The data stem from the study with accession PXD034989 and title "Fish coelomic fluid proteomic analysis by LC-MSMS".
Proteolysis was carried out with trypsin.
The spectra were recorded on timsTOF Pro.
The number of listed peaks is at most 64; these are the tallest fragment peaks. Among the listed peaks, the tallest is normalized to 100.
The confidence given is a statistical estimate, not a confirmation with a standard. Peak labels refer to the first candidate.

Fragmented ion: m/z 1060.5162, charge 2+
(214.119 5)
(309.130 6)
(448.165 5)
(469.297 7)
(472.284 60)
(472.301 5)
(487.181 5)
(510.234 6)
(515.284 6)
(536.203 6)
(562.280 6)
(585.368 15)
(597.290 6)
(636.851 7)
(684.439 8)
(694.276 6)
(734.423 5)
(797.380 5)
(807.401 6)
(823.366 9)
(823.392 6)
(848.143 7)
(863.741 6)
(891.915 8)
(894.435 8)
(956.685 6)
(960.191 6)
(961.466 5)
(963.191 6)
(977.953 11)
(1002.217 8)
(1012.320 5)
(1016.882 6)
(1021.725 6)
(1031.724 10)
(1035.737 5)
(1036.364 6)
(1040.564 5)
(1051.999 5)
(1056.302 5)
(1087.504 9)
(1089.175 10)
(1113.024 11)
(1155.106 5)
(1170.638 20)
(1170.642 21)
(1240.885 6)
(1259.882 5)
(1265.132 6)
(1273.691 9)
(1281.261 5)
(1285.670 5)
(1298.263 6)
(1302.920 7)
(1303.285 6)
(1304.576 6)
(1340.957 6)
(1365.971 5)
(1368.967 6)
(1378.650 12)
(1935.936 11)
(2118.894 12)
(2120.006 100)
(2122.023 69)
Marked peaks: {"2120.006": "precursor", "472.284": "y4", "585.368": "y5", "823.366": "b7", "684.439": "y6", "894.435": "y15++", "1051.999": "precursor-NH3++"}
Peptide: NAFTEM(+15.99)LGDFFM(+15.99)VIPSIR (0.90)
Chemical formula: C96H146N22O28S2
Calculated monoisotopic mass: 2119.0118 Da
Mass error: +2.8 ppm
Bonds covered: 5 of 17
Precursor neutral mass: 2119.018 Da